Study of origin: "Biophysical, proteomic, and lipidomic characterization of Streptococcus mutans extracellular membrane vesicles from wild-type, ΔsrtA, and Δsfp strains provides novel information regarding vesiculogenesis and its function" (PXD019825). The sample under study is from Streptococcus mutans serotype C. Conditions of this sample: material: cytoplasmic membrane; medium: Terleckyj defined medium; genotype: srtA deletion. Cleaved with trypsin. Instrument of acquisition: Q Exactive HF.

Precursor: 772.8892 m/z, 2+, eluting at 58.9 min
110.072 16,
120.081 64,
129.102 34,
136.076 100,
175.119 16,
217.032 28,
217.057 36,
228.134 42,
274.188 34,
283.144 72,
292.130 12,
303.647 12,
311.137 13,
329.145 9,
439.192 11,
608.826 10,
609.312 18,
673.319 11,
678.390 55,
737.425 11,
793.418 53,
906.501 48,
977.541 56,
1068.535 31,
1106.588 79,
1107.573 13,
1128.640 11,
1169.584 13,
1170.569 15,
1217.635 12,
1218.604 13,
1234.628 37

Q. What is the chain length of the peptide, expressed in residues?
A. Residue count: 12.

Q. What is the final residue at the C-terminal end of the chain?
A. That is arginine (R).

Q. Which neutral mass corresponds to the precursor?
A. In daltons, 1543.764, from (m/z − 1.00728) × 2.

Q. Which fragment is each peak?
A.
ion	m/z
y1	175.119
y2	274.188
y5	678.390
y6	793.418
y7	906.501
y8	977.541
y9	1106.588
y10	1234.628
b2	311.137
b3	439.192
y10-17	1217.635
y10-18(2+)	608.826
y10-17(2+)	609.312
a2	283.144
internal YQ	292.130
internal QEA	329.145
F immonium	120.081
Y immonium	136.076

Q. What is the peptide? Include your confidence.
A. FYQEALDFKEVR
Confidence: 99%

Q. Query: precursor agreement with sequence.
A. m/z calculated: 772.8908. Resulting error: -2.1 ppm.